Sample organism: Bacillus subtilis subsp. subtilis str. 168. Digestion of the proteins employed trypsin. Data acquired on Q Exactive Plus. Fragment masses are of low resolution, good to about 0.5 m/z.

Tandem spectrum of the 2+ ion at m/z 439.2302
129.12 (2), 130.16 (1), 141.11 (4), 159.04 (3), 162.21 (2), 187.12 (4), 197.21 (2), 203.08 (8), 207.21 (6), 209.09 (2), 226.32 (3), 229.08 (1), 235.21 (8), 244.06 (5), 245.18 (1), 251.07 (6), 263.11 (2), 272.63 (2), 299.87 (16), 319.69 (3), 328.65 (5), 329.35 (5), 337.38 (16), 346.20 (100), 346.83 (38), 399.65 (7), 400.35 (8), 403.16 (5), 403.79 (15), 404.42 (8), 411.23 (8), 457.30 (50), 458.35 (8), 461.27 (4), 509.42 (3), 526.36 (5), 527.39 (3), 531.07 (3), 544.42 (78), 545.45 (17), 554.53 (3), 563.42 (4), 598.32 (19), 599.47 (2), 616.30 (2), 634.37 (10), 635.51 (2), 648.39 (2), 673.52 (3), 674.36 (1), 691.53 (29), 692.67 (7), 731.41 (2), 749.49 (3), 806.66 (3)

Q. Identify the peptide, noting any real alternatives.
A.
* ADFSGRPK (prob. 0.99)

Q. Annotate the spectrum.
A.
- b2, 187.12
- y2-H2O, 226.32
- y6-H2O++, 337.38
- y6++, 346.20
- y3, 400.35
- b4-H2O, 403.16
- y7++, 403.79
- y4, 457.30
- y4 M+1, 458.35
- y5-H2O, 526.36
- y5, 544.42
- y5 M+1, 545.45
- b6, 634.37
- b6 M+1, 635.51
- y6-H2O, 673.52
- y6, 691.53
- y6 M+1, 692.67
- b7, 731.41

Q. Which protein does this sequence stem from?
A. GTP pyrophosphokinase (relA, O54408), residues 236 to 243.

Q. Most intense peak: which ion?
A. The ion y6++ accounts for m/z 346.20: the last 6 residues (FSGRPK), charge 2+.

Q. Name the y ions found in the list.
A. y3, y4, y5, y6 and y7.